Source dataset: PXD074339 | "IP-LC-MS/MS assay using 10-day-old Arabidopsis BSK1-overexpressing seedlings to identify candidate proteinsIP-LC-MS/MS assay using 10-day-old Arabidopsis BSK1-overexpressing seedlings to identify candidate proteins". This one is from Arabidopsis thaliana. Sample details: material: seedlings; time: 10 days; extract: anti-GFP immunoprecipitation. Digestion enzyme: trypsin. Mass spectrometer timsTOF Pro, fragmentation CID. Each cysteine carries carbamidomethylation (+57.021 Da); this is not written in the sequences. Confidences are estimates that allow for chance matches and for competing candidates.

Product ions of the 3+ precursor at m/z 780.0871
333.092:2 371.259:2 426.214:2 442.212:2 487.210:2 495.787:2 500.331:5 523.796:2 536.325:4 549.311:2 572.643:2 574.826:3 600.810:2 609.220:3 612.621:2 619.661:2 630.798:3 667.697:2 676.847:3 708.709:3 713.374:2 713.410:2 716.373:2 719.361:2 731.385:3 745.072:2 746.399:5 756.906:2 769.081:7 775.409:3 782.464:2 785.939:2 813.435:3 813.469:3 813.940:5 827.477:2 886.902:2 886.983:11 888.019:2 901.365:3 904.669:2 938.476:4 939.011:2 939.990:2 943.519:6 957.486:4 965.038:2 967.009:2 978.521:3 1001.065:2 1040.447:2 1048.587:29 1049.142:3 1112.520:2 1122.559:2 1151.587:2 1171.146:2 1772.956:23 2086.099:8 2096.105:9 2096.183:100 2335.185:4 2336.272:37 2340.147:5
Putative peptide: NQPLIFGPASIVGGPLSTERER (60%)
Neutral mass: 2337.239 Da
Annotation:
b5-NH3: 549.311
b6: 713.410
y16^2+: 813.435
y16^2+ 13C: 813.940
y17^2+: 886.983
y18^2+: 943.519
y20^2+: 1048.587
y17: 1772.956
y20: 2096.183